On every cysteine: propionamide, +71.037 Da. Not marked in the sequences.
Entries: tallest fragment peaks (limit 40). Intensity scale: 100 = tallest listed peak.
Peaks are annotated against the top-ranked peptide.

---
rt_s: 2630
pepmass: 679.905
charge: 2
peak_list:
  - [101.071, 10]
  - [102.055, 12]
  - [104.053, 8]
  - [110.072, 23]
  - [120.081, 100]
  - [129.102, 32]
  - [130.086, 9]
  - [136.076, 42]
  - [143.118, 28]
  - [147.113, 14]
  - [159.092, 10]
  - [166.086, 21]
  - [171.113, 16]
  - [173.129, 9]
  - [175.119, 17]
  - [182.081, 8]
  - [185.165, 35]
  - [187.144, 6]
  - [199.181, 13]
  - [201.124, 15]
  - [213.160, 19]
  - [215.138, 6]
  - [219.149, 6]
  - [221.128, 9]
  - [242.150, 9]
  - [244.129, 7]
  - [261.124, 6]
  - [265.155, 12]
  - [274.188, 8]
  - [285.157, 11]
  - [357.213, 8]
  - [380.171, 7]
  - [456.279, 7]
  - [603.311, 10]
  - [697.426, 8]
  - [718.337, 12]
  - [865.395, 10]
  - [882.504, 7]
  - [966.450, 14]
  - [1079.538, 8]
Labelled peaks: 101.07 [Q immonium], 120.08 [F immonium], 166.09 [y1], 185.17 [a2], 213.16 [b2], 244.13 [internal SGV], 265.16 [y2], 285.16 [internal LGN], 357.21 [b4], 456.28 [b5], 697.43 [b7]
Best match: VISGVLQLGNIVF
Assignment confidence: 0.99
PTMs: none; Formula: C64H107N15O17; Monoisotopic mass: 1357.7969 Da; Bonds covered: 6 of 12; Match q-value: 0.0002; From protein: Myosin-9 (MYH9, P35579); Measured neutral mass: 1357.795 Da; Residues the ladder does not order: V1-I2, S3-G4, L6-Q7, L8-I11

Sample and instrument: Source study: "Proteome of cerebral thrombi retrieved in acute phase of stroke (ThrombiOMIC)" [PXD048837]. Sample: Homo sapiens. The sample: material: cerebral thrombus; clinical group: acute ischemic stroke with large vessel occlusion; treatment: mechanical thrombectomy; extract: gel portion 130-40 kDa, in-gel tryptic digest. Digestion was done with trypsin. Note that the data were acquired on Q Exactive with HCD fragmentation.